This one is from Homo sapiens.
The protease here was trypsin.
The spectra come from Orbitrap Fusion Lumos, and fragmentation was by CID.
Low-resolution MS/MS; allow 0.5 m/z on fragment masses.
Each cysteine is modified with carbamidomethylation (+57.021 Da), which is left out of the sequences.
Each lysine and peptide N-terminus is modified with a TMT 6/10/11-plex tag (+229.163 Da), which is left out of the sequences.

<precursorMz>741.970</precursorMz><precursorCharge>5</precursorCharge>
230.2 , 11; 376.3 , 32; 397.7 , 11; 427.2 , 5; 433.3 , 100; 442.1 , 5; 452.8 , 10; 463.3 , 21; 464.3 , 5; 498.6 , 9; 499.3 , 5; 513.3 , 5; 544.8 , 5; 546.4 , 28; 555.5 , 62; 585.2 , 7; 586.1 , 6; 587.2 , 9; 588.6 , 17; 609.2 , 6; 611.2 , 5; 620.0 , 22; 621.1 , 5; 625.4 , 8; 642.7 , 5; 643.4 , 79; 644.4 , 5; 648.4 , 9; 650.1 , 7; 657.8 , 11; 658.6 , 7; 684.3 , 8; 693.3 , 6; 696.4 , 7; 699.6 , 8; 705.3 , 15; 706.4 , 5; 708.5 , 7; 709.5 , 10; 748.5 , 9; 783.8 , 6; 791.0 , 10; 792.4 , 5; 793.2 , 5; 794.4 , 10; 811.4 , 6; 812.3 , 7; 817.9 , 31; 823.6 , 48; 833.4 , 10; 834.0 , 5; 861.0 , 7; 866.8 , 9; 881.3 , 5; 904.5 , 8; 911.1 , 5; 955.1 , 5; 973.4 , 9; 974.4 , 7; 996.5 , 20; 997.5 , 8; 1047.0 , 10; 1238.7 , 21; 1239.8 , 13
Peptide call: PVEPAASDLEPFTPTDQSVT[Phospho]PEAIAQGGQSK
Confidence in the match: weak
Alternatives: PVEPAASDLEPFT[Phospho]PTDQSVTPEAIAQGGQSK (very weak); PVEPAASDLEPFTPTDQS[Phospho]VTPEAIAQGGQSK (very weak); PVEPAASDLEPFTPT[Phospho]DQSVTPEAIAQGGQSK (very weak)
Localization is not certain.
Source protein: Mediator of DNA damage checkpoint protein 1 (MDC1, Q14676)
Protein positions: 1652-1682
Species: Homo sapiens
Ions assigned (top candidate):
b9^2+ or b3: 555.5
y1: 376.3
b10^2+: 620.0
y2: 463.3
b10: 1238.7
b8: 996.5
y5: 705.3
b10 13C: 1239.8
y11^2+: 657.8
b6^2+: 397.7
b6: 794.4
y7^2+: 452.8
y6: 833.4
y12^2+: 748.5
y4: 648.4
b8 13C: 997.5
y12-H3PO4^2+: 699.6
y7: 904.5
y5 13C: 706.4
y2 13C: 464.3
y9^2+: 544.8